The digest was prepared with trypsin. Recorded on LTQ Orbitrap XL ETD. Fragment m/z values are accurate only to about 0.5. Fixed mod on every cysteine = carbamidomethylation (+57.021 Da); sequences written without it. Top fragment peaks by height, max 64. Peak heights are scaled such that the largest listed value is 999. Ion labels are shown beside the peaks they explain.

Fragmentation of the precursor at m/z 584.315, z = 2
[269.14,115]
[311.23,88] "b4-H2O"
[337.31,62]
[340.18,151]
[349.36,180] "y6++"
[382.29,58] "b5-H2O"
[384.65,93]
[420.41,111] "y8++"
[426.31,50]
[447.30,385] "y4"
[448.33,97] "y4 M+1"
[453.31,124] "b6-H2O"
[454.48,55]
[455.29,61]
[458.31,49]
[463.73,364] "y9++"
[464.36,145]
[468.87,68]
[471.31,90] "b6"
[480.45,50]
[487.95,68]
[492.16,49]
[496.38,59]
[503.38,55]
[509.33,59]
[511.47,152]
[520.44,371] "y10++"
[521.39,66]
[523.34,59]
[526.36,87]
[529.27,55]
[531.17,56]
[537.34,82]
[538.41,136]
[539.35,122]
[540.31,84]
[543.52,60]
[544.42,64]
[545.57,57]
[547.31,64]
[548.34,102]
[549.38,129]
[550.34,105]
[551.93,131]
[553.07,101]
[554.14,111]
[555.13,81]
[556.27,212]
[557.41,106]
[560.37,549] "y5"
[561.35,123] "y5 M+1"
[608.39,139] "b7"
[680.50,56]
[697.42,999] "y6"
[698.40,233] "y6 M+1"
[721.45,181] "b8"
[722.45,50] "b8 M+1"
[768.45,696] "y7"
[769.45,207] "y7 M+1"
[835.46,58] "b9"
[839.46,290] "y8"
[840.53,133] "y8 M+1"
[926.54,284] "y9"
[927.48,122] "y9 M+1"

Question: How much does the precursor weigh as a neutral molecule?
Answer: The value is 1166.615 Da, the product of (m/z − 1.00728) and 2.

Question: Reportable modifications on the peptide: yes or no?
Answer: No modification to report.

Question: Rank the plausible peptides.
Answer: GALSAAHLNSAR (99%)

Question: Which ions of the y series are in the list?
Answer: y4, y5, y6, y7, y8, y9 and y10.

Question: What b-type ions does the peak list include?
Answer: b6, b7, b8 and b9.

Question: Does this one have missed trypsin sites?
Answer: Missed sites: 0.

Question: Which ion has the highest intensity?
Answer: m/z 697.42, ion y6, the last 6 residues (HLNSAR), charge 1+.